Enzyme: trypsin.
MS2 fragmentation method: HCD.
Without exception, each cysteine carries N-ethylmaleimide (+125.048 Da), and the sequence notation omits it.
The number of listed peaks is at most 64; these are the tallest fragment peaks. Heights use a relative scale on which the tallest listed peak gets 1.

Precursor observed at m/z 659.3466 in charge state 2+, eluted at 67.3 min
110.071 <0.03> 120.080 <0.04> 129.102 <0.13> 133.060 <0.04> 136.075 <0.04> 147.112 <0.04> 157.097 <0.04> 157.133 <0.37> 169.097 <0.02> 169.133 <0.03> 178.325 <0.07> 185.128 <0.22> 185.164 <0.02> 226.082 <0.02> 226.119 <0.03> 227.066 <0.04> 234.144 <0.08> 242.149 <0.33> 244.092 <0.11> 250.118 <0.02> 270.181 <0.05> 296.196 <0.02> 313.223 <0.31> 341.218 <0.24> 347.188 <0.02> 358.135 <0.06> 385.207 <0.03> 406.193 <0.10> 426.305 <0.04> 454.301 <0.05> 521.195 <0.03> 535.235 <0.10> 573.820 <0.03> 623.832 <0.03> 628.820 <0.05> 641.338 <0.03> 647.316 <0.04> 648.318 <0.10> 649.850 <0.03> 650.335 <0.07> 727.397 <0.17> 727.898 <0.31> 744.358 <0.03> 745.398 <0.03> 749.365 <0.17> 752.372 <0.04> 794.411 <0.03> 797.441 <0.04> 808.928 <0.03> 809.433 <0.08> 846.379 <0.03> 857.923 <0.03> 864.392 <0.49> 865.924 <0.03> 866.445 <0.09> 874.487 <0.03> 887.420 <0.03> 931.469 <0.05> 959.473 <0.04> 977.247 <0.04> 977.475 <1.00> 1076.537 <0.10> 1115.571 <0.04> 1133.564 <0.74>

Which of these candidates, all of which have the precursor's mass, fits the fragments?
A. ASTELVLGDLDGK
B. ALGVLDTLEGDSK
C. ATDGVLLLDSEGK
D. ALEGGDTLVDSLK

Answer: B (ALGVLDTLEGDSK). Matching b and y ions: 2 for A, 15 for B, 5 for C and 4 for D.

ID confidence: very high, 99%
Explained peaks: 129.102 is y1-H2O+; 147.112 is y1+; 157.097 is internal GV; 157.133 is a2+; 185.128 is b2+; 234.144 is y2+; 242.149 is b3+; 270.181 is internal LGV; 313.223 is a4+; 341.218 is b4+; 385.207 is internal GVLD; 406.193 is y4+; 426.305 is a5+; 454.301 is b5+; 535.235 is y5+; 623.832 is y12++; 648.318 is y6+; 650.335 is parent-H2O++; 749.365 is y7+; 846.379 is y8-H2O+; 864.392 is y8+; 959.473 is y9-H2O+; 977.475 is y9+; 1076.537 is y10+; 1133.564 is y11+